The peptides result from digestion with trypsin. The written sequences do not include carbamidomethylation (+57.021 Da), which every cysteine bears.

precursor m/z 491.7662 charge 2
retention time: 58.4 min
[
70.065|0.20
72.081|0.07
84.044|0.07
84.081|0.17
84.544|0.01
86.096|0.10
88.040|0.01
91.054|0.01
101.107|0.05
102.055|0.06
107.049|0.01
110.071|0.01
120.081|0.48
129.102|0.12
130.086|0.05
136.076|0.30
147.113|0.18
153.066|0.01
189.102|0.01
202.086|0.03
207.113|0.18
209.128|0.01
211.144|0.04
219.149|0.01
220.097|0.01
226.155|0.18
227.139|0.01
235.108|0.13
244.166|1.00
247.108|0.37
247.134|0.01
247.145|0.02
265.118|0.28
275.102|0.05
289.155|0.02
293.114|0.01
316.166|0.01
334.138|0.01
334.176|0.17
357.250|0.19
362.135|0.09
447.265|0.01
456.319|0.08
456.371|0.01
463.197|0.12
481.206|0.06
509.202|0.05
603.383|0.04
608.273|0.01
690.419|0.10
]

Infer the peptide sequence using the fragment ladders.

Neutral mass 981.518 Da (precursor m/z 491.7662, 2+).

y ions read from the C-terminal end; the starting point is water plus a proton (19.018):
y1 147.113: +128.095 = K
y2 244.166: +97.053 = P
y3 357.250: +113.084 = L/I
y4 456.319: +99.069 = V
y5 603.383: +147.064 = F
y6 690.419: +87.036 = S
Last y ion to whole peptide (MH+): 292.11 = a gap, perhaps E + Y

Together the steps give {292.11}SFVLPK, with each open stretch written as its mass. Leu and Ile weigh the same, so both are written L.

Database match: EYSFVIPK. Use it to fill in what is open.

292.11: EY, 292.106 by calculation
Its calculated mass is 981.517 Da, and the precursor gives 981.518.

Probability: 0.99
Labelled peaks: 70.065 immonium P, 72.081 immonium V, 84.044 immonium E-H2O, 84.081 immonium K-NH3, 86.096 immonium L/I, 101.107 immonium K, 102.055 a1, 120.081 immonium F, 129.102 y1-H2O, 130.086 y1-NH3, 136.076 immonium Y, 147.113 y1, 207.113 internal SF-CO, 211.144 internal IP, 219.149 internal FV-CO, 226.155 y2-H2O, 227.139 y2-NH3, 235.108 internal SF, 244.166 y2, 247.145 internal FV, 265.118 a2, 275.102 b2-H2O, 293.114 b2, 316.166 internal SFV-H2O, 334.176 internal SFV, 357.250 y3, 362.135 b3-H2O, 456.319 y4, 509.202 b4-H2O, 603.383 y5, 608.273 b5-H2O, 690.419 y6